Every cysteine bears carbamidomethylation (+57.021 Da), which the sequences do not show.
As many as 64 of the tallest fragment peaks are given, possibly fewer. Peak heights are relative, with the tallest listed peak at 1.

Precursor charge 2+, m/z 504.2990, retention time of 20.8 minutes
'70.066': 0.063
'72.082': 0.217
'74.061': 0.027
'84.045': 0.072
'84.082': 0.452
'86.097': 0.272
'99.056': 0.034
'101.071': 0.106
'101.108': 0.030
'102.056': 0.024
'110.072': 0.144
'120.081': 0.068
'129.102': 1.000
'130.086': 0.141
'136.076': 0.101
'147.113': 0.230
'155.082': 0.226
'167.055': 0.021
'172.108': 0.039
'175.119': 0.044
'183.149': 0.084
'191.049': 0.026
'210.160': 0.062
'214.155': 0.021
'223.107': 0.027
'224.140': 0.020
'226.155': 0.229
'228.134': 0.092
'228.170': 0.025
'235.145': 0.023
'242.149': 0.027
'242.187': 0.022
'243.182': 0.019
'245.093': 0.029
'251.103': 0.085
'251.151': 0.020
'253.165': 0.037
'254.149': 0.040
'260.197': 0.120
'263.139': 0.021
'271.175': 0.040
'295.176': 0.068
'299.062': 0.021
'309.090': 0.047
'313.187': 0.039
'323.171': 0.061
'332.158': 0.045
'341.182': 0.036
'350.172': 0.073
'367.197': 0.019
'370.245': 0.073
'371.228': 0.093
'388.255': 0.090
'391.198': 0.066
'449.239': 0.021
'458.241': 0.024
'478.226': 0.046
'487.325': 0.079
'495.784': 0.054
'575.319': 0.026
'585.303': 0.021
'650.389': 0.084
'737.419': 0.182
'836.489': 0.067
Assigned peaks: 147.113: y1, 260.197: y2, 388.255: y3, 487.325: y4, 650.389: y5, 737.419: y6, 836.489: y7, 172.108: b1, 271.175: b2, 129.102: y1-H2O, 130.086: y1-NH3, 242.187: y2-H2O, 370.245: y3-H2O, 371.228: y3-NH3, 253.165: b2-H2O, 254.149: b2-NH3, 341.182: b3-NH3, 243.182: a2, 495.784: precursor-NH3^2+, 332.158: internal-VSY-H2O, 350.172: internal-VSY, 391.198: internal-YVQ, 449.239: internal-VSYV, 478.226: internal-SYVQ, 72.082: imm(V), 84.045: imm(Q-NH3), 84.082: imm(K-NH3), 86.097: imm(L/I), 101.071: imm(Q), 101.108: imm(K), 136.076: imm(Y)
Candidate: (carb)-KVSYVQLK
Chance of being right: 0.99
Mods: carbamylation on the N-terminus
Chemical formula: C46H78N12O13
Explained intensity: 69%
Protein: Desmoplakin (DSP, P15924)
Position in protein: 2180-2187
Taxon: Homo sapiens

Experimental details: Organism of origin: Homo sapiens. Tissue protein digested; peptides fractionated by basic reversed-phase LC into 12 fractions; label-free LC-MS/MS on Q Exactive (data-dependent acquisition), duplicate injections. Conditions of this sample: material: lung tissue; clinical group: lung squamous cell carcinoma tumor; method: label-free LC-MS/MS, Q Exactive, basic reversed-phase fractionation; fraction: bRPLC fraction 03. Protein digestion was performed with trypsin. Fragmented by HCD.